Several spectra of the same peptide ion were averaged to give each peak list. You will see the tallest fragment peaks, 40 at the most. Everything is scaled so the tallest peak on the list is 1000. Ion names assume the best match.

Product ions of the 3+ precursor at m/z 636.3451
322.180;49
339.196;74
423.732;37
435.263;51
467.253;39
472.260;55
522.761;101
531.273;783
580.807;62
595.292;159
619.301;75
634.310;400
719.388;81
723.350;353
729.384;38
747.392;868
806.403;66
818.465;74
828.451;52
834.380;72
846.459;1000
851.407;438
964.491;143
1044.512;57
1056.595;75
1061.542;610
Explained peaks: y2+ = 322.180, y3+ = 435.263, y4+ = 595.292, y5+ = 723.350, y6+ = 851.407, y7+ = 964.491, y8+ = 1061.542, y8++ = 531.273, y9++ = 580.807, b6+ = 634.310, b7+ = 747.392, b8+ = 846.459, b8++ = 423.732, b9++ = 472.260, b10+ = 1056.595, y6-NH3+ = 834.380, y8-NH3+ = 1044.512, y8-NH3++ = 522.761, b7-H2O+ = 729.384, b8-H2O+ = 828.451, a7+ = 719.388, a8+ = 818.465, internal PLQ = 339.196, internal PLQQ = 467.253, internal PSASYL = 619.301
Candidate: KPSASYLVPLQQC(+57.02)IFR
Confidence: 0.99
Modifications: carbamidomethylation on C13
Elemental formula: C87H139N23O23S
Calculated monoisotopic mass: 1906.0135 Da
Intensity explained: 99%
Cleavages seen: 9 of 15

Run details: The sample under study is from Zea mays. How were the ions fragmented? By CID.